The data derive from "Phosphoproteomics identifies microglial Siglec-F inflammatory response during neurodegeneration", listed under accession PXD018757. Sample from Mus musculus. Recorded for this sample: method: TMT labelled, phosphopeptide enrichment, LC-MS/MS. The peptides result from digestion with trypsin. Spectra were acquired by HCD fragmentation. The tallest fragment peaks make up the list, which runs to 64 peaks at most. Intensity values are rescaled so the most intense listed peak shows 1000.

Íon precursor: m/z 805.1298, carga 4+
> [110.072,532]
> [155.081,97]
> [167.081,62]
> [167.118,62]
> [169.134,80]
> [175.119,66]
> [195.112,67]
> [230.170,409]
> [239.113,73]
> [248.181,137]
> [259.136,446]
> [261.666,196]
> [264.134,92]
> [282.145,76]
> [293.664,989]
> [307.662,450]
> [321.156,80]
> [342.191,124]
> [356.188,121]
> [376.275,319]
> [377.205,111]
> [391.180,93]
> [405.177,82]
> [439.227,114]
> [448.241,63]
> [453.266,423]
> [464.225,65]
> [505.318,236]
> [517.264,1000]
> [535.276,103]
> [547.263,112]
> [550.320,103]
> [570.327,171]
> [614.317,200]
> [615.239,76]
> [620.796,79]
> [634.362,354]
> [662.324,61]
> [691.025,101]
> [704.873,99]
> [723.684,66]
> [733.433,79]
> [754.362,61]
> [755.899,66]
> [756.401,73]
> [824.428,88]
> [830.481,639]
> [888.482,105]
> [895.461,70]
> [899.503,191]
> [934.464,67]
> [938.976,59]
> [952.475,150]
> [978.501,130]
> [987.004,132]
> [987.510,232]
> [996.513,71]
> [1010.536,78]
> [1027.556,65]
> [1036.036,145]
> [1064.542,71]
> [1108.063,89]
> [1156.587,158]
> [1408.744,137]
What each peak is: 376.275 -> y1 | 505.318 -> y2 | 634.362 -> y3 | 733.433 -> y4 | 830.481 -> y5 | 377.205 -> b1 | 448.241 -> b2 | 615.239 -> b3 | 899.503 -> y6-H3PO4 | 1027.556 -> y7-H3PO4 | 1408.744 -> y10-H3PO4 | 704.873 -> y10-H3PO4^2+ | 987.004 -> y16-H3PO4^2+ | 517.264 -> b3-H3PO4 | 614.317 -> b4-H3PO4 | 895.461 -> b7-H3PO4 | 952.475 -> b8-H3PO4 | 264.134 -> int. PPS-H2O | 282.145 -> int. PPS | 464.225 -> int. PSAAH | 110.072 -> imm H | 230.170 -> whole tag | 987.510 -> y16-H3PO4^2+ isotope
Call: [+229.1629]-M[+15.9949]AS[+79.9663]PPPSGPPSAAHTPFHQS[+79.9663]PVEEK[+229.1629] (99%)
Molecular formula: C130[13C]8H213N33[15N]2O47P2S | Calculated monoisotopic mass: 3216.4758 Da | Mass error: +4.4 ppm | Intensity explained: 48% | Bond coverage: 8 of 24 | Source protein: Microtubule-associated protein 1A (Map1a, Q9QYR6) | Stretches of unproven order: P4-S20